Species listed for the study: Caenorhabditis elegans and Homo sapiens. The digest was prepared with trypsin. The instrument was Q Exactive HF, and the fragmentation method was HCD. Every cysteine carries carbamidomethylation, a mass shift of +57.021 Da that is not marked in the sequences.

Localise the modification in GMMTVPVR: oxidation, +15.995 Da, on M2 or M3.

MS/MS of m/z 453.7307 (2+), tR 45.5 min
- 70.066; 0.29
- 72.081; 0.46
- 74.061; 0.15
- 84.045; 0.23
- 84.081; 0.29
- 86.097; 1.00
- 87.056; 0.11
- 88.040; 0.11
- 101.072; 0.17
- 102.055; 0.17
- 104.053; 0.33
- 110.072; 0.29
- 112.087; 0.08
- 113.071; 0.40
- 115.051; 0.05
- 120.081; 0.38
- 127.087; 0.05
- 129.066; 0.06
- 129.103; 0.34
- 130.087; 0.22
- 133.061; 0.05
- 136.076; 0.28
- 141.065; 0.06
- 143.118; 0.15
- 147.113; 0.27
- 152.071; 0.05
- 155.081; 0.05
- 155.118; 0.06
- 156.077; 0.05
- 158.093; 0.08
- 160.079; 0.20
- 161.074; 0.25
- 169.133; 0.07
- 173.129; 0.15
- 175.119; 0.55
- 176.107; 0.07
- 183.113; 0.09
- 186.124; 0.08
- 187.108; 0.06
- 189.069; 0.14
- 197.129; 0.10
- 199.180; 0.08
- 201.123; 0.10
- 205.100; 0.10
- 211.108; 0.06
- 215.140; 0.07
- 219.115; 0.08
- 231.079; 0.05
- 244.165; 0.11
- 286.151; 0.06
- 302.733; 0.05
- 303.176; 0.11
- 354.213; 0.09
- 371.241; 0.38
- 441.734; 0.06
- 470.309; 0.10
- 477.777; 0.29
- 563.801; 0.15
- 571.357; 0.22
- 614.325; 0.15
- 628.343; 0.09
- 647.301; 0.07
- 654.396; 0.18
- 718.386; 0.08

The site is M3, that is, GMM[Oxidation]TVPVR. The fragment evidence, b2 at 189.069 and y6 at 718.386, agrees with M3 but not with M2.

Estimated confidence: 0.99
Peaks accounted for: {"175.119": "y1", "371.241": "y3", "470.309": "y4", "571.357": "y5", "718.386": "y6", "189.069": "b2", "158.093": "y1-NH3", "354.213": "y3-NH3", "654.396": "y6-CH4SO", "161.074": "a2", "70.066": "immonium P", "72.081": "immonium V", "74.061": "immonium T", "104.053": "immonium M", "112.087": "immonium R-NH3"}